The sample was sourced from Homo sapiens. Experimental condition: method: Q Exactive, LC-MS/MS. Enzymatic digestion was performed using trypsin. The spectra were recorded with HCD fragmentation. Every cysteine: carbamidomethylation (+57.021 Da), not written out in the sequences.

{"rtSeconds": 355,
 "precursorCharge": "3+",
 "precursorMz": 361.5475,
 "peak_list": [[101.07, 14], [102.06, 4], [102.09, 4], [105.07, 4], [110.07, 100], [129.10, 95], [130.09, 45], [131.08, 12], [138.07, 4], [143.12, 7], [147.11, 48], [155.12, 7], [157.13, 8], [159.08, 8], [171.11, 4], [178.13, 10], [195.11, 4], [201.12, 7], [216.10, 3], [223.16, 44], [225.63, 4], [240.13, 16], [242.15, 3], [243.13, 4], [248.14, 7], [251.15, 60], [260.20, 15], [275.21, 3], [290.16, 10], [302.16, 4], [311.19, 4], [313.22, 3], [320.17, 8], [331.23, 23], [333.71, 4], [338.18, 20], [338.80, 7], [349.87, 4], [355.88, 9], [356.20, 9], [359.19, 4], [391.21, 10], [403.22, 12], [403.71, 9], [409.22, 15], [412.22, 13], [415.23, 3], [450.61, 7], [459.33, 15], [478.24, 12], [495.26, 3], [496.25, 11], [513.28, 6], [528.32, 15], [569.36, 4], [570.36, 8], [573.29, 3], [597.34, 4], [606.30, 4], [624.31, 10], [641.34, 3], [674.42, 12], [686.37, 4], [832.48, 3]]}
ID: HLSASQKALK 99%
Explained intensity: 78%; Bonds covered: 8 of 9; Protein's organism: Homo sapiens; Observed mass: 1081.621 Da; Order not fixed by the main ion series: H1-L2
Matched peaks:
101.07 → imm. Q
110.07 → imm. H
129.10 → y1-H2O
130.09 → y1-NH3
131.08 → int. SA-CO
147.11 → y1
159.08 → int. SA
201.12 → int. LS
216.10 → int. SQ
223.16 → a2
251.15 → b2
260.20 → y2
313.22 → y3-H2O
320.17 → b3-H2O
331.23 → y3
338.18 → b3
355.88 → parent-NH3+++
359.19 → int. LSAS
391.21 → b4-H2O
403.22 → b8-H2O++
403.71 → b8-NH3++
409.22 → b4
412.22 → b8++
415.23 → int. ASQK
459.33 → y4
478.24 → b5-H2O
496.25 → b5
570.36 → y5-NH3
606.30 → b6-H2O
624.31 → b6
674.42 → y6
832.48 → y8